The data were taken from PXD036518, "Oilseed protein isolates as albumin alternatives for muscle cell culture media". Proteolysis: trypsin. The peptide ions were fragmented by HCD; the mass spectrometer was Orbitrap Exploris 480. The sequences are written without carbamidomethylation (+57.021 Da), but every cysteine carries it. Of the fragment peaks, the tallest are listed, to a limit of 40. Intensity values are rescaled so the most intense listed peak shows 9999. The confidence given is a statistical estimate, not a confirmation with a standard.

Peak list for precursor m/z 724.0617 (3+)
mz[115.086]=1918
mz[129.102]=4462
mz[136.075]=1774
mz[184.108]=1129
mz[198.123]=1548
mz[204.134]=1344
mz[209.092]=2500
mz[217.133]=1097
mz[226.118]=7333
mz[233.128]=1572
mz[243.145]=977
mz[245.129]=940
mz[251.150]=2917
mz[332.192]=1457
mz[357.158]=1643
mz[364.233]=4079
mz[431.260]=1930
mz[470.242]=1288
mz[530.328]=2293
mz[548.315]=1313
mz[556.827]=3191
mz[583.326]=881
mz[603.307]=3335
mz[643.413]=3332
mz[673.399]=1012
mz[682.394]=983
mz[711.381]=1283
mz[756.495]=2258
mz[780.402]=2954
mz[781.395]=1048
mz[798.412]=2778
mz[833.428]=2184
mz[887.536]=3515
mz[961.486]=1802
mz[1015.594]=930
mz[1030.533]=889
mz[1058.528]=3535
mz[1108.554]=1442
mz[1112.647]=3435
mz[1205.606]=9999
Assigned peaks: 204.134 (y2 +GK), 332.192 (y3 +Q), 431.260 (y4 +V), 530.328 (y5 +V), 643.413 (y6 +I), 756.495 (y7 +I), 887.536 (y8 +M), 1015.594 (y9 +Q), 1112.647 (y10 +P), 556.827 (y10(2+)), 251.150 (b2 +LH), 364.233 (b3 +L), 548.315 (b5 +PS), 711.381 (b6 +Y), 798.412 (b7 +S), 1058.528 (b9 +PY), 129.102 (y1-H2O), 780.402 (b7-H2O), 1030.533 (a9), 198.123 (internal-PQ-CO), 226.118 (internal-PQ), 245.129 (internal-MI), 357.158 (internal-PQM), 470.242 (internal-PQMI), 583.326 (internal-PQMII), 682.394 (internal-PQMIIV), 136.075 (Imm-Y)
Matches:
1) LHLPSYSPYPQMIIVVQGK: 99%
Modifications: none | Monoisotopic mass: 2169.1656 Da | Precursor mass error: -1.1 ppm | Matched intensity: 68% | Bonds covered: 14 of 18 | Protein's organism: Glycine max | Measured neutral mass: 2169.163 Da